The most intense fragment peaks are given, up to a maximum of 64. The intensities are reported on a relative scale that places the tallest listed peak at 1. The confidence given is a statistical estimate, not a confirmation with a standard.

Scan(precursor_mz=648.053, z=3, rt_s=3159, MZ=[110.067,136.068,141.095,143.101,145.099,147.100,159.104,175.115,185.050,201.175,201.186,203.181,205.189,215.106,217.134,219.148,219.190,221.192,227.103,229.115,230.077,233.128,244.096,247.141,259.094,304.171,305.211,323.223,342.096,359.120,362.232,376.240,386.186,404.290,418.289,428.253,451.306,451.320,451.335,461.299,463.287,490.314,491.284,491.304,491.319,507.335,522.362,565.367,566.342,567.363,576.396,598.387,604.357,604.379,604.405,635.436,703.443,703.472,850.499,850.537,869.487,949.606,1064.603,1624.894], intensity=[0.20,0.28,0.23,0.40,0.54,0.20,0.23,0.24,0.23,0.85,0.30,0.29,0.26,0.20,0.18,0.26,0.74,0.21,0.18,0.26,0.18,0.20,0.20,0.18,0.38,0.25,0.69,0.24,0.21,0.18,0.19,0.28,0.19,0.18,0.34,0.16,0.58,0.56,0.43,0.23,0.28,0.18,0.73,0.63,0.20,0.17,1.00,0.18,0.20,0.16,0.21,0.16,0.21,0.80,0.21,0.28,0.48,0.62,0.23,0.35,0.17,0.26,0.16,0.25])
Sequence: (itraq8)-WIVFVDNEIAK(itraq8) (99%)
Mods: an iTRAQ 8-plex tag on the N-terminus and an iTRAQ 8-plex tag on K11 | Monoisotopic mass: 1941.1185 Da | Explained intensity: 25% | Bonds covered: 8 of 10 | Protein: Uncharacterized protein (Ahy_B05g074262, A0A444YYD4) | Location: 111-121 | Species: Arachis hypogaea | Order not fixed by the main ion series: V5-D6, N7-E8
Ions assigned:
  522.362 y2
  604.379 b2
  491.284 b1
  305.211 cleaved tag
  451.320 y1
  703.443 b3
  635.436 y3
  850.499 b4
  359.120 internal-DNE
  1064.603 b6

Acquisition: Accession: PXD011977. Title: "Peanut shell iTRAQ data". Sampled organism(s): Arachis hypogaea. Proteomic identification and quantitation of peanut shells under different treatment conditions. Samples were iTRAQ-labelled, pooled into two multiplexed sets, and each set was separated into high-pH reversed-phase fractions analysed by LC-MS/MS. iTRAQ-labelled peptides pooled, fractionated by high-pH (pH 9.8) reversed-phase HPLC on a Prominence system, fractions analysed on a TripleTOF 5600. Sample conditions: run type: fraction series; material: shell; extract: high-pH reversed-phase peptide fraction; itraq channels: mixed treatment conditions. Digest: trypsin. Data were collected on TripleTOF 5600.